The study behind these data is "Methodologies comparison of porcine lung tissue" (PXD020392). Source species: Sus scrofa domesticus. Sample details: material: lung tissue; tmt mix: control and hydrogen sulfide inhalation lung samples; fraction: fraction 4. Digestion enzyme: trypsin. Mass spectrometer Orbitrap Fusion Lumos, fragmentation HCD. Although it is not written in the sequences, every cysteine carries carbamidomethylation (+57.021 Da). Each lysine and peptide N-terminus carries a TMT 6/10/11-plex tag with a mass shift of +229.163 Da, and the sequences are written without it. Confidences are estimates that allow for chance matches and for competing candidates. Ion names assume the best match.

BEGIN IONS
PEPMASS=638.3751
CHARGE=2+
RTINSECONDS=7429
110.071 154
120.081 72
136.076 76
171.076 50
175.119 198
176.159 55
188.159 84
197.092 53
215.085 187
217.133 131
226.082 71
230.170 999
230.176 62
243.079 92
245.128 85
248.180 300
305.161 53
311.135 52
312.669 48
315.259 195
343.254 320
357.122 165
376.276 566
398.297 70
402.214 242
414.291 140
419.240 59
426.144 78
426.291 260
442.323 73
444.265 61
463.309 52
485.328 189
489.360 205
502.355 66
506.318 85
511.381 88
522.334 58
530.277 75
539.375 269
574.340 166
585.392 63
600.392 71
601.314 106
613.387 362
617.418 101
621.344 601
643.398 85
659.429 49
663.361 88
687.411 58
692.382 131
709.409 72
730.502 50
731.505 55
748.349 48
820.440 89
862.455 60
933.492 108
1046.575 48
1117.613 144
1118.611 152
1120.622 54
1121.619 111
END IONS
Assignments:
120.081,imm(F)
175.119,y1
230.170,intact tag
305.161,y2-NH3
315.259,a1
343.254,b1
402.214,y3-NH3
414.291,b2
419.240,y3
485.328,b3
585.392,a4
613.387,b4
663.361,y5
862.455,y7
933.492,y8
What it could be: {"LAAQPFPFR": "99%"}
Mods: only the fixed ones | Formula: C59[13C]4H95N14[15N]O13 | Theoretical neutral mass: 1274.7338 Da | Explained intensity: 35% | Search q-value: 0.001 | Residues whose order the peaks leave open: P5-F6, P7-F8